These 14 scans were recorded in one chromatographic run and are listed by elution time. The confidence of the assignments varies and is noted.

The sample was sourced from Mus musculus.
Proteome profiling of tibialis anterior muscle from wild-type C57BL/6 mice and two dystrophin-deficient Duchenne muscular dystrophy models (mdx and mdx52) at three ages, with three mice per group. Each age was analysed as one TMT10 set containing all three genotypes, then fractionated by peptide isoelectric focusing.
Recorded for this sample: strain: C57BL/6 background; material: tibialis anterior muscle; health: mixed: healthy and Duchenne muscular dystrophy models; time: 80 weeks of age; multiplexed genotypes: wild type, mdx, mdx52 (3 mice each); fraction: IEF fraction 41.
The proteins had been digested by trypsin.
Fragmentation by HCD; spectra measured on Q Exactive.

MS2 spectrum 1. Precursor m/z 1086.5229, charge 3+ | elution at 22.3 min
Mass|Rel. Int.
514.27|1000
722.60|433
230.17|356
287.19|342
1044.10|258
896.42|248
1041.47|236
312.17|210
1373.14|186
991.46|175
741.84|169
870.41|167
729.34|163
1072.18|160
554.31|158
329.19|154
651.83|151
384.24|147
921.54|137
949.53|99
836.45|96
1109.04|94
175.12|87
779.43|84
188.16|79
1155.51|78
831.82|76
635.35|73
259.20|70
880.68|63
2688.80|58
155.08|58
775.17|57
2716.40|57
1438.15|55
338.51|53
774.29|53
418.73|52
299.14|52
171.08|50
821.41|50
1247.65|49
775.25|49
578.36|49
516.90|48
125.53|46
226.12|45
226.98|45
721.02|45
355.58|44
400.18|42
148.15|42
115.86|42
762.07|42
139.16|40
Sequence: [TMT6plex]-GPP[Oxidation]GPQGLP[Oxidation]GQP[Oxidation]GTAGEP[Oxidation]GRDGNPGSDGQPGR
Probability correct: 0.40
Alternative assignments: nothing close
What each peak is: int. GP 155.08, int. P[Oxidation]G 171.08, y1 175.12, int. PQ 226.12, whole tag 230.17, a1 259.20, b1 287.19, int. P[Oxidation]GQ 299.14, y3-NH3 312.17, y3 329.19, b2 384.24, y5 514.27, b4 554.31, y15^2 741.84, b6 779.43, b7 836.45, y9 870.41, a8 921.54, b8 949.53, y11 1041.47, b21^2 1109.04, b11 1247.65

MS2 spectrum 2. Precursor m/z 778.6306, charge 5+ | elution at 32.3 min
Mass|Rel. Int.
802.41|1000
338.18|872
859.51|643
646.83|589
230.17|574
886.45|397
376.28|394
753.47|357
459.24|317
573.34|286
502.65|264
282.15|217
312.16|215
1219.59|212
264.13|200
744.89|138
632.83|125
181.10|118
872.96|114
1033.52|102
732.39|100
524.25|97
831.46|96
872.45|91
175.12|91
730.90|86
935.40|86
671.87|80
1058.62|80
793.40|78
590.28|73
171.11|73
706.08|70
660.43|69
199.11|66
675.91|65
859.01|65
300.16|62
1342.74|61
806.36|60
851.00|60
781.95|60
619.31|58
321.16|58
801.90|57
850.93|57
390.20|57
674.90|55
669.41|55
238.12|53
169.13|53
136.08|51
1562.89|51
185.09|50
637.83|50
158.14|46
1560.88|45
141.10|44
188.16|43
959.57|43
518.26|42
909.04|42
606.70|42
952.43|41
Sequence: [TMT6plex]-GGDMSEEK[TMT6plex]PVDPAPTTVPDGENK[TMT6plex]K[TMT6plex]DK[TMT6plex] at M+2
Probability correct: 0.99
Alternative assignments: nothing close
What each peak is: int. PT-CO 171.11, int. PT-H2O 181.10, int. PT 199.11, whole tag 230.17, int. PTT-H2O 282.15, int. PTT 300.16, int. PVD 312.16, y1 376.28, b3 459.24, y7^3 502.65, y9^3 573.34, b4 590.28, b8-H2O^2 637.83, b8^2 646.83, y5^2 660.43, int. K[TMT6plex]PVD 669.41, y13^3 706.08, b10^2 744.89, y7^2 753.47, b11-H2O^2 793.40, b11^2 802.41, b6 806.36, b12^2 850.93, y9-NH3^2 851.00, y9^2 859.51, b13^2 886.45, y10^2 909.04, b7 935.40, y11^2 959.57, y13^2 1058.62

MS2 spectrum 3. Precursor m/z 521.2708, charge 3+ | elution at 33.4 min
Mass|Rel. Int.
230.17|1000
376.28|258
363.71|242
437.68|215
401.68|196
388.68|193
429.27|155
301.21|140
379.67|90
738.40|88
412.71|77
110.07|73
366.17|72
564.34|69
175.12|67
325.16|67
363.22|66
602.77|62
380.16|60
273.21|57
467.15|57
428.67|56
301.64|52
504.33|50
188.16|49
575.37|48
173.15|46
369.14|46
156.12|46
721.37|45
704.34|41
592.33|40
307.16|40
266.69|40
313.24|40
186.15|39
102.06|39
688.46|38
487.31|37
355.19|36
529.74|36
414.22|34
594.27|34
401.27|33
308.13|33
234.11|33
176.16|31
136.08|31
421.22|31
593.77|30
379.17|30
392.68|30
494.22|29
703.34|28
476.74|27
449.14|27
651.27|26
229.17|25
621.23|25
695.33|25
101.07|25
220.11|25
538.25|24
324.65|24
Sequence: [TMT6plex]-AQYEDIAQK[TMT6plex] + a calcium ion in place of two protons (+37.947 Da) (site open)
Probability correct: 0.90
Alternative assignments: nothing close
What each peak is: imm. Q 101.07, imm. E 102.06, imm. Y 136.08, whole tag 230.17, a1 273.21, b1 301.21, y1 376.28, a2 401.27, y5-NH3^2 412.71, y5^2 421.22, b2 429.27, int. ED[Cation:Ca]IA 467.15, y6-H2O^2 476.74, y2-NH3 487.31, y2 504.33, a3 564.34, y3 575.37, b3 592.33, y4 688.46, b4-NH3 704.34, b4 721.37

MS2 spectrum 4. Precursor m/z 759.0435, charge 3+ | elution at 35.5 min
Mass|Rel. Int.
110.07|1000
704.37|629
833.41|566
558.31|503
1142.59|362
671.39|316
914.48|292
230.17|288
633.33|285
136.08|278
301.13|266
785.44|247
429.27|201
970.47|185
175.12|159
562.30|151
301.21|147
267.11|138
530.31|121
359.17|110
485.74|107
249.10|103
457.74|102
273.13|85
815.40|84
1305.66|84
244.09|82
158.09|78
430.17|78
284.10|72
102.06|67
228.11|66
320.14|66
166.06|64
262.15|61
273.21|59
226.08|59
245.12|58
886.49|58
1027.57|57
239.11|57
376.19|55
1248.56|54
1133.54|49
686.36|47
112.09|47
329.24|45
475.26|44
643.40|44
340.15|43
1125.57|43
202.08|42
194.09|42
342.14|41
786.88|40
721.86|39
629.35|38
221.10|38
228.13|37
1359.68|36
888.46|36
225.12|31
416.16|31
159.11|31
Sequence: [TMT6plex]-AQELNELDYHEAASVNSR
Probability correct: 0.99
Alternative assignments: nothing close
What each peak is: imm. E 102.06, imm. H 110.07, imm. R-NH3 112.09, imm. Y 136.08, y1-NH3 158.09, y1 175.12, int. NS 202.08, int. NE-H2O 226.08, int. LN 228.13, whole tag 230.17, int. HE-CO 239.11, int. NE 244.09, y2-NH3 245.12, int. HE-H2O 249.10, y2 262.15, int. HE 267.11, y5-NH3^2 273.13, a1 273.21, int. YH 301.13, b1 301.21, y3-NH3 359.17, y3 376.19, int. DYH 416.16, b2 429.27, int. YHE 430.17, y4 475.26, y9^2 485.74, a3 530.31, b3 558.31, y5 562.30, y6 633.33, a4 643.40, b4 671.39, y7-H2O 686.36, y7 704.37, b10^2 721.86, b5 785.44, y8-H2O 815.40, y8 833.41, a6 886.49, b6 914.48, y9 970.47, b7 1027.57, b8-NH3 1125.57, y10 1133.54, b8 1142.59, y11 1248.56, b9 1305.66

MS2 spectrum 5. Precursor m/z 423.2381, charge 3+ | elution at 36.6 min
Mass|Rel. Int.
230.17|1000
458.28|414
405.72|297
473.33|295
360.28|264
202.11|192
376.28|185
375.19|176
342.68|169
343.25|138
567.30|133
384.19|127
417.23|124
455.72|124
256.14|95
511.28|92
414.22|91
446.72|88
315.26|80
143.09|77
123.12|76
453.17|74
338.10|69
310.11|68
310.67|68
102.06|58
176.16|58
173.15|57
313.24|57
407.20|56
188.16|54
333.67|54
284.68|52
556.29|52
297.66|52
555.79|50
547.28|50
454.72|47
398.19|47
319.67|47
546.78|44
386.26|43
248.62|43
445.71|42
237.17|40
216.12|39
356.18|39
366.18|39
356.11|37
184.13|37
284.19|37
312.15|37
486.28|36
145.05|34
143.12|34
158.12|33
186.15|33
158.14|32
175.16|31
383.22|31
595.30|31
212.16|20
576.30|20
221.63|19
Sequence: no confident match

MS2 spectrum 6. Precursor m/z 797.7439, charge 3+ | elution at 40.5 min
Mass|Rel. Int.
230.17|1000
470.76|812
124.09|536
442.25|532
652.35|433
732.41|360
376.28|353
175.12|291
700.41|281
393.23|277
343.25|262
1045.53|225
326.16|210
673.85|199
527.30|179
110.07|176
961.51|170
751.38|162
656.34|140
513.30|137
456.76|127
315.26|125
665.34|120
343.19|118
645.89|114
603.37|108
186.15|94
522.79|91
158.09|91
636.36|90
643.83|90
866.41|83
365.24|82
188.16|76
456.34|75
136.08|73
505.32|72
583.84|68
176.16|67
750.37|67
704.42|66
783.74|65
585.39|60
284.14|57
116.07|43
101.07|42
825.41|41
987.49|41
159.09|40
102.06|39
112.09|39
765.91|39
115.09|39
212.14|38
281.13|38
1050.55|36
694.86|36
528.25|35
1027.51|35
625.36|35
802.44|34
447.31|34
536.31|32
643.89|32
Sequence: [TMT6plex]-LIEDTEDWRPRTGTTQ[Deamidated]SR
Probability correct: 0.65
Alternative assignments: [TMT6plex]-YPIEHGVVTNWDDMEK[TMT6plex], probability 0.10
What each peak is (top candidate): imm. E 102.06, imm. R-NH3 112.09, y1-NH3 158.09, imm. W 159.09, y1 175.12, whole tag 230.17, a1 315.26, b1 343.25, b2 456.34, b3 585.39, y11-NH3^2 665.34, y11^2 673.85, b4 700.41, y9-NH3 987.49, b7 1045.53

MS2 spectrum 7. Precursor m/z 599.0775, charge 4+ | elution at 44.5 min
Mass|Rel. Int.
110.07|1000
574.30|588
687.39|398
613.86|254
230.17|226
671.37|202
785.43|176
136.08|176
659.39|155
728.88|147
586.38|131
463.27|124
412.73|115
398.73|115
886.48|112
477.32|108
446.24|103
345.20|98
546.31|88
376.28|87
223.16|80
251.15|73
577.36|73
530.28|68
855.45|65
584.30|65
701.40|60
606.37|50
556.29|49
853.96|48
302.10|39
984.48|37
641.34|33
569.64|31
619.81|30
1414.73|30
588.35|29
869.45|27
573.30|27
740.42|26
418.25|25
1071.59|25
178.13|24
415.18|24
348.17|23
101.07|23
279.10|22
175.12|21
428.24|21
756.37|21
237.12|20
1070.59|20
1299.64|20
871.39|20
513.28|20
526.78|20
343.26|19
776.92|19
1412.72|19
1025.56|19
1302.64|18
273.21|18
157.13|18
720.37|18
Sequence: [TMT6plex]-DTQLHLDDALRGQDD[Dehydrated]LK[TMT6plex]
Probability correct: 0.85
Alternative assignments: nothing close
What each peak is: imm. Q 101.07, imm. H 110.07, int. LH-CO 223.16, whole tag 230.17, int. LH 251.15, int. DDA 302.10, b1 345.20, y1 376.28, b5^2 412.73, int. LDDA 415.18, a2 418.25, b2-H2O 428.24, b2 446.24, y7-NH3^2 513.28, b7^2 526.78, a3 546.31, b3-H2O 556.29, y13^3 569.64, b3 574.30, b8^2 584.30, y3 586.38, y9^2 613.86, b9^2 619.81, a4 659.39, y10^2 671.37, b4 687.39, y4 701.40, y11-NH3^2 720.37, y11^2 728.88, y12-NH3^2 776.92, y12^2 785.43, y13^2 853.96, y6-NH3 869.45, y6 886.48, y7-NH3 1025.56

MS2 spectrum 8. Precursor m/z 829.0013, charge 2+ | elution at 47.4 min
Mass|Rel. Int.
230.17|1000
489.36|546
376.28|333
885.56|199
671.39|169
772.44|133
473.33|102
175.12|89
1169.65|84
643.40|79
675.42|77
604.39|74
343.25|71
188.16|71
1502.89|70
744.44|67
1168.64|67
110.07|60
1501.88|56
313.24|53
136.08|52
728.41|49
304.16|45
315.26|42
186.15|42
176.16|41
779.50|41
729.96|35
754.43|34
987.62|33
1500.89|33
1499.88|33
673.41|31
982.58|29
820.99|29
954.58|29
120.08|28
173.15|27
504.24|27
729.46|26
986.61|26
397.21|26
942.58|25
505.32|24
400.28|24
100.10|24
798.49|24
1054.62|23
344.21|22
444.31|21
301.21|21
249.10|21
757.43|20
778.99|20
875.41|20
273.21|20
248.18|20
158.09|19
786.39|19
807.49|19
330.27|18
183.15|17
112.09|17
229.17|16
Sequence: [TMT6plex]-VNK[Succinyl]TPIADLK[TMT6plex]
Probability correct: 0.90
Alternative assignments: nothing close
What each peak is: whole tag 230.17, y1 376.28, int. PIAD 397.21, y2 489.36, y3 604.39, a3 643.40, b3 671.39, y4 675.42, a4 744.44, b4-H2O 754.43, b4 772.44, y6 885.56, b6 982.58, y7 986.61, b8 1168.64, b8 M+1 1169.65

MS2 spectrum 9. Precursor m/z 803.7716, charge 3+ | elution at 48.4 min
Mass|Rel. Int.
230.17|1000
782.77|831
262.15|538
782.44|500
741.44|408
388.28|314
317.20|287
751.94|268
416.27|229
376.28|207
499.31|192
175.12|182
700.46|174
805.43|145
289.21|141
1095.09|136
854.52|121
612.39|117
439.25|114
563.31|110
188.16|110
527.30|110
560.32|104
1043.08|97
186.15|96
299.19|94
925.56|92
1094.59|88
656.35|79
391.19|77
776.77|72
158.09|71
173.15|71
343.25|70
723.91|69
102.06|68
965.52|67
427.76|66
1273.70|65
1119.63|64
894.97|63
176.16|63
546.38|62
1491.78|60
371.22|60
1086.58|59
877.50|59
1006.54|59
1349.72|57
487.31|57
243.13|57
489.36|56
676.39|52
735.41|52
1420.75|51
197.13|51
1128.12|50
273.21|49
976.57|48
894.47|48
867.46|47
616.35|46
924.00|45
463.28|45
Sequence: [TMT6plex]-SVM[Oxidation]LQ[Deamidated]IAATELEK[TMT6plex]EESR
Probability correct: 0.99
Alternative assignments: nothing close
What each peak is: imm. E 102.06, y1-NH3 158.09, y1 175.12, whole tag 230.17, y2 262.15, a1 289.21, b1 317.20, a2 388.28, y3 391.19, b2 416.27, y5^2 439.25, b3-CH4SO 499.31, y7^2 560.32, b3 563.31, b4-CH4SO 612.39, int. EK[TMT6plex]E 616.35, b4 676.39, b5-CH4SO 741.44, p-CH4SO^3 782.44, p-CH4SO^3 M+1 782.77, b5 805.43, b6-CH4SO 854.52, y13^2 867.46, y5 877.50, y14^2 924.00, b7-CH4SO 925.56, y6 1006.54, y7 1119.63, y9 1349.72, y10 1420.75, y11 1491.78

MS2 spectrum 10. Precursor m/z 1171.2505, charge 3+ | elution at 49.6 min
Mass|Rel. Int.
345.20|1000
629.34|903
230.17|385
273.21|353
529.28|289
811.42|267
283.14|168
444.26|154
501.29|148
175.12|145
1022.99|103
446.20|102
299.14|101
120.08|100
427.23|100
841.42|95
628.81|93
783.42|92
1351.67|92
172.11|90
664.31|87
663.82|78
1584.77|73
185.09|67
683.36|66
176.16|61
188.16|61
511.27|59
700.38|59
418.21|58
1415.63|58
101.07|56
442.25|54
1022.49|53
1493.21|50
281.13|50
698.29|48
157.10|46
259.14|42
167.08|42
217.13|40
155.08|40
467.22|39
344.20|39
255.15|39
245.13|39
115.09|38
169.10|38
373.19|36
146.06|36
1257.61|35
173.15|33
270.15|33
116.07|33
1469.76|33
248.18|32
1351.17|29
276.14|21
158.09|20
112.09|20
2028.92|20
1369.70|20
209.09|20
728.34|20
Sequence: [TMT6plex]-DPSPGQPSNFIVPFQEQAW[Dioxidation]QRPDGQPATR
Probability correct: 0.35
Alternative assignments: nothing close
What each peak is: imm. Q 101.07, imm. R-NH3 112.09, imm. F 120.08, int. PG 155.08, int. PS-CO 157.10, y1-NH3 158.09, int. PS-H2O 167.08, int. PA 169.10, y1 175.12, int. PS 185.09, int. PF-CO 217.13, whole tag 230.17, int. PF 245.13, y2-NH3 259.14, int. PAT 270.15, int. FQ 276.14, int. PSN-H2O 281.13, int. PGQ 283.14, int. PSN 299.14, int. VPF 344.20, b1 345.20, int. PFQ 373.19, y4-NH3 427.23, b2 442.25, y4 444.26, int. PSNF 446.20, int. PSPGQ 467.22, a3 501.29, b3-H2O 511.27, b3 529.28, y6 629.34, y11-NH3^2 663.82, y11-NH3^2 M+1 664.31, b5 683.36, a6 783.42, b6 811.42, y8 841.42, y17^2 1022.49, y17^2 M+1 1022.99, y23^2 1351.17, b11 1369.70

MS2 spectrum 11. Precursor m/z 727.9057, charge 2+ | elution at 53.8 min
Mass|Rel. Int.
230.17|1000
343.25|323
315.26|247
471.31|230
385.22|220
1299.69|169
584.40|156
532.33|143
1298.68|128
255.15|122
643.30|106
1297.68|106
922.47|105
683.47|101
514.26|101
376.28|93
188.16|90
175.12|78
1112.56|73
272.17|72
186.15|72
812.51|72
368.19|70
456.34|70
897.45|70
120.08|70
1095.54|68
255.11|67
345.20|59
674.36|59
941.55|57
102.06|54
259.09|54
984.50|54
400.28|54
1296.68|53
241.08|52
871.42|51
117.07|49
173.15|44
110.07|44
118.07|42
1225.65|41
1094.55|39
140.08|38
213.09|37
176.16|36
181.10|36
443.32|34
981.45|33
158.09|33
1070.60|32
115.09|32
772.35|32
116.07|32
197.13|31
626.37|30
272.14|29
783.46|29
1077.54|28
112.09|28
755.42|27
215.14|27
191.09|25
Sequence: [TMT6plex]-IQLVEEELD[Dehydrated]R
Probability correct: 0.90
Alternative assignments: nothing close
What each peak is: imm. E 102.06, imm. R-NH3 112.09, y1-NH3 158.09, y1 175.12, whole tag 230.17, int. EE-H2O 241.08, y2-NH3 255.11, int. EE 259.09, y2 272.14, a1 315.26, b1 343.25, y3-NH3 368.19, y3 385.22, a2 443.32, b2 471.31, y4 514.26, b3 584.40, y5 643.30, b4 683.47, y6 772.35, b5 812.51, y7 871.42, b6 941.55, y8 984.50, b7 1070.60, y9-H2O 1094.55, y9-NH3 1095.54, y9 1112.56

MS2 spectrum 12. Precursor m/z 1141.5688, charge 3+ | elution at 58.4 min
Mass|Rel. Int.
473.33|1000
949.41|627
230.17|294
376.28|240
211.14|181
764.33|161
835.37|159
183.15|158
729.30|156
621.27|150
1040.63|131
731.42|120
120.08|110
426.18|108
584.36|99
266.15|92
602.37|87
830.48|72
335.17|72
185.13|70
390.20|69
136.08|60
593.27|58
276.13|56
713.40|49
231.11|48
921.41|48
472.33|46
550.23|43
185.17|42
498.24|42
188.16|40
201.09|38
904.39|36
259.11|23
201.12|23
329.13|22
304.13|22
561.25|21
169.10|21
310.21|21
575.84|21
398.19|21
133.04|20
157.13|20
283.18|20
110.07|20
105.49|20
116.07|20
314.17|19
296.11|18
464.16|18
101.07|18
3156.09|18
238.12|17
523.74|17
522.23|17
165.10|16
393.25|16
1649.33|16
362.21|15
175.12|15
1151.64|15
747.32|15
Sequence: [TMT6plex]-C[Carbamidomethyl]C[Carbamidomethyl]AE[Methyl]ANPPAC[Carbamidomethyl]YGTVLAEFQPLVEEPK[TMT6plex]
Probability correct: 0.40
Alternative assignments: nothing close
What each peak is: imm. Q 101.07, imm. F 120.08, imm. C(cam) 133.04, imm. Y 136.08, int. LA-CO 157.13, int. PA 169.10, int. PL-CO 183.15, int. LA 185.13, int. AE 201.09, int. TV 201.12, int. PL 211.14, whole tag 230.17, int. PPA 266.15, int. FQ 276.13, int. PLV 310.21, int. LAE 314.17, int. PAC[Carbamidomethyl] 329.13, a1 362.21, y1 376.28, b1 390.20, int. PPAC[Carbamidomethyl] 426.18, y2 473.33, a2 522.23, b2 550.23, y8-H2O^2 575.84, y3-H2O 584.36, a3 593.27, y3 602.37, b3 621.27, y4-H2O 713.40, y4 731.42, b4 764.33, y5 830.48, b5 835.37, a6 921.41, b6 949.41, y7 1040.63

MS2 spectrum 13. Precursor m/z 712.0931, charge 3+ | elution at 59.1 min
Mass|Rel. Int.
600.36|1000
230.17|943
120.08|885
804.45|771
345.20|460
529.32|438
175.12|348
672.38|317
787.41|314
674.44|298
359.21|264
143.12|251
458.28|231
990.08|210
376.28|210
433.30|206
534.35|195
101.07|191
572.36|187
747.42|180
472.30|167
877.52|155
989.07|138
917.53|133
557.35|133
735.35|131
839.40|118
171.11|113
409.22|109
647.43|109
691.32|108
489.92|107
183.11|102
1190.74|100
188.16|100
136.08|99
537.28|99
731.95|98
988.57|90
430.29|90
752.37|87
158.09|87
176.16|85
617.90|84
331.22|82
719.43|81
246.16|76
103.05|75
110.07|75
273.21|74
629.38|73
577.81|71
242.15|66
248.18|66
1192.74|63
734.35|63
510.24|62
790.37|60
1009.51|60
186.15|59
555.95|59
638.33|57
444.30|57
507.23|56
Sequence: [TMT6plex]-DLVDDLK[TMT6plex]SE[Methyl]LTGK[TMT6plex]
Probability correct: 0.90
Alternative assignments: nothing close
What each peak is: whole tag 230.17, b1 345.20, y1 376.28, a2 430.29, y2 433.30, b2 458.28, y3 534.35, b3 557.35, y7^2 617.90, b7^2 629.38, y4 647.43, b4 672.38, y8^2 674.44, y9^2 731.95, b5 787.41, y6 877.52

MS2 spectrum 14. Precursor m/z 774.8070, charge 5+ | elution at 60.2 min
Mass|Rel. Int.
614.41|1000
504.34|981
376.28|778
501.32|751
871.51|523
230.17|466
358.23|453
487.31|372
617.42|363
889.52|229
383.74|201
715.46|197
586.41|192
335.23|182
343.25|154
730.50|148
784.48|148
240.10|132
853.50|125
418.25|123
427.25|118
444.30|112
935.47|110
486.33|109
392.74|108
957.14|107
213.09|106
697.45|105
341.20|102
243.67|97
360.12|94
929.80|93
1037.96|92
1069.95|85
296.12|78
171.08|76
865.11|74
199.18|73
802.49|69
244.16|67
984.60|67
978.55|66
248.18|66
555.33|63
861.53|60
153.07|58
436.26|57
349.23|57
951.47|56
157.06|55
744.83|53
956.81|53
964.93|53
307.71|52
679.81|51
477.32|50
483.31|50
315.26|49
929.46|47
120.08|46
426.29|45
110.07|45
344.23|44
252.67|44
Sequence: [TMT6plex]-LTGLTSSIPDM[Oxidation]ILGHLFSQEELSGNSELIQK[TMT6plex] plus a calcium ion in place of two protons (+37.947 Da), site not determined
Probability correct: 0.35
Alternative assignments: nothing close
What each peak is: imm. H 110.07, imm. F 120.08, int. PD 213.09, whole tag 230.17, y2-NH3^2 244.16, y2^2 252.67, a1 315.26, b1 343.25, int. PDM[Oxidation] 360.12, y1 376.28, b2-H2O 426.29, b2 444.30, b3-H2O 483.31, y2-H2O 486.33, y2-NH3 487.31, b3 501.32, y2 504.34, a4 586.41, b4 614.41, y3 617.42, b5-H2O 697.45, b5 715.46, y4 730.50, b6-H2O 784.48, b6 802.49, a7 861.53, b7-H2O 871.51, b7 889.52, y23^3 956.81, y23^3 M+1 957.14, b8-H2O 984.60